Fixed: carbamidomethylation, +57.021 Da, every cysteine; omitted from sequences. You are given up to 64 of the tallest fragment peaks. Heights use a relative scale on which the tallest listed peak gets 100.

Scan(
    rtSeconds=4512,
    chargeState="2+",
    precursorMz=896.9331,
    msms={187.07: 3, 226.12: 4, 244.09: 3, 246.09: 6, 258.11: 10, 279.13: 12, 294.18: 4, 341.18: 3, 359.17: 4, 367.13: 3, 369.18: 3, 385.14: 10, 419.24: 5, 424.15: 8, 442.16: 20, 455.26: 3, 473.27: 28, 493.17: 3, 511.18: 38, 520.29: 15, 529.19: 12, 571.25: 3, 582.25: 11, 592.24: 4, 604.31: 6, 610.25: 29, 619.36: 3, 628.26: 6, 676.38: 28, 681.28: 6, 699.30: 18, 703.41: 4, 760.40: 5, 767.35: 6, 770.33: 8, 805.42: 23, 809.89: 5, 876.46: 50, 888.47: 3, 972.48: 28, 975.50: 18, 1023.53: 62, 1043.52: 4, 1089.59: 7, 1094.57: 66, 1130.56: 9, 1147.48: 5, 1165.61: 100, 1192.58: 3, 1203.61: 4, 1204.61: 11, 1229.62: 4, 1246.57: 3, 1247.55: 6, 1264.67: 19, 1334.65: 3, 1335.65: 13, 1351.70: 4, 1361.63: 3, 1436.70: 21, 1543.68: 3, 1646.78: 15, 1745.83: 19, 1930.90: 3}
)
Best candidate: [-17.0265]-QSEGGSVAAFAEGVTMIR, probability 0.99
PTMs: cyclisation to pyroglutamate on the N-terminus
Molecular formula: C76H121N21O27S
Calculated monoisotopic mass: 1791.8461 Da
Share of listed intensity explained: 65%
Cleavages seen: 12 of 17
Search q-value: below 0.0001
Neutral mass: 1791.852 Da
Residues the ladder does not order: Q1-G4, M16-R18
Assigned peaks: 419.24 y3 +MIR, 520.29 y4 +T, 619.36 y5 +V, 676.38 y6 +G, 805.42 y7 +E, 876.46 y8 +A, 1023.53 y9 +F, 1094.57 y10 +A, 1165.61 y11 +A, 1264.67 y12 +V, 1351.70 y13 +S, 385.14 b4, 442.16 b5 +G, 529.19 b6 +S, 628.26 b7 +V, 699.30 b8 +A, 770.33 b9 +A, 367.13 b4-18, 424.15 b5-18, 511.18 b6-18, 610.25 b7-18, 681.28 b8-18, 187.07 internal-EG, 244.09 internal-EGG, 258.11 internal-AEG
Further peaks fit a co-eluting peptide: NMITGAAQMDGGVLVVSAPDGVMPQTK (3+), giving 246.09 b2, 359.17 b3, 473.27 y4, 604.31 y5, 760.40 y7, 972.48 y9, 1043.52 y10, 1130.56 y11, 1229.62 y12

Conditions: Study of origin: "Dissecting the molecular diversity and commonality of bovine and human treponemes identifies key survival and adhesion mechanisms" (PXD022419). Recorded for this sample: organism: Treponema phagedenis; material: cell pellet. The digestion used trypsin. Instrument | Q Exactive.